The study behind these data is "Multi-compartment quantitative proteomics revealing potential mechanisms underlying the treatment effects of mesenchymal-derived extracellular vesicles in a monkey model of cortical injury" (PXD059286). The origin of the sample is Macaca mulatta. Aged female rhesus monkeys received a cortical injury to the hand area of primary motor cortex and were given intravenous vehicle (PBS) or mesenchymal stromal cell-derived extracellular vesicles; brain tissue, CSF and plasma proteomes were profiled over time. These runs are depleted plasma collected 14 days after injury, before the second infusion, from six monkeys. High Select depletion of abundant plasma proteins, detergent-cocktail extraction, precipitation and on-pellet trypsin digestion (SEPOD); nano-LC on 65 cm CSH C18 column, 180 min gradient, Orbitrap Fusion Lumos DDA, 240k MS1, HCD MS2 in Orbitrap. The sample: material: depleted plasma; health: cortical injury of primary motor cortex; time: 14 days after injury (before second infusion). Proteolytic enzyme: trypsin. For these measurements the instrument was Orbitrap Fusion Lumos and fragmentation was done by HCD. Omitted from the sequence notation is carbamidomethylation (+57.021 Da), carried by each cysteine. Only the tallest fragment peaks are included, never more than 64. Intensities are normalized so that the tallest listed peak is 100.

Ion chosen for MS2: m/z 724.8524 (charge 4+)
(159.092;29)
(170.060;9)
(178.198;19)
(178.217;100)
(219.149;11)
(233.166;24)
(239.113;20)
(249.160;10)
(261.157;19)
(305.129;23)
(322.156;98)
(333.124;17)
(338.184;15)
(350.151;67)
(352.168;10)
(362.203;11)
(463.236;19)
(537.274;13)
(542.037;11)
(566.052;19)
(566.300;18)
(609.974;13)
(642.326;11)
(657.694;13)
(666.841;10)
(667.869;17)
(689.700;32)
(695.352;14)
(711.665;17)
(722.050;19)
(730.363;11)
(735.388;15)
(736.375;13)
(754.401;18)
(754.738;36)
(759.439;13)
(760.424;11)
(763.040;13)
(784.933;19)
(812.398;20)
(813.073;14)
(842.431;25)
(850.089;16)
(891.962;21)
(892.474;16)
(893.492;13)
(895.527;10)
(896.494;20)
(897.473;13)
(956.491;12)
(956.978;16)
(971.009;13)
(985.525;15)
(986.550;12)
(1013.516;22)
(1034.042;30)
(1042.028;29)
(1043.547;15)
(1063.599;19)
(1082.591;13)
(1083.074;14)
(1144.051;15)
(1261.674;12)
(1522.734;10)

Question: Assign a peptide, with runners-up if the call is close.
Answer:
- WYLFGM[Oxidation]GNEVDVHAAFFHGQVLTNK - 99%

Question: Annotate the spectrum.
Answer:
y2+	261.157
y3+	362.203
y7+	759.439
y8+	896.494
y11+	1261.674
y13++	735.388
y14++	784.933
y15++	842.431
y16++	891.962
y17++	956.491
y18++	1013.516
y19++	1042.028
y21++	1144.051
y21+++	763.040
b2+	350.151
b3+	463.236
a2+	322.156
immonium W	159.092

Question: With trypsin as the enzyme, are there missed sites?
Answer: No.

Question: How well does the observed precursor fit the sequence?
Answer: Against the calculated m/z of 724.8523, the error is +0.1 ppm.